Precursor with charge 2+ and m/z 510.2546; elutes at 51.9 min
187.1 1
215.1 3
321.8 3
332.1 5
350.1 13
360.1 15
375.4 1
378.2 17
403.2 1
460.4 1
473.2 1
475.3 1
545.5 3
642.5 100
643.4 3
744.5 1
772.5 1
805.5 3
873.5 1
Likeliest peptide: FDDPAVLDK [85%]
PTMs: none | Molecular formula: C46H70N10O16 | Calculated monoisotopic mass: 1018.4971 Da | Precursor error: -2.4 ppm | Bond coverage: 4 of 8 | Measured neutral mass: 1018.495 Da
Peaks accounted for: 321.8 y6²⁺ | 350.1 a3 | 360.1 b3-H2O | 375.4 y3 | 378.2 b3 | 475.3 b4 | 545.5 y5 | 642.5 y6 | 643.4 y6 13C | 873.5 b8

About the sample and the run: The protease here was trypsin. Precursors were fragmented using CID; instrument: LTQ Orbitrap Velos. The fragment scans are low resolution (about ±0.5 m/z).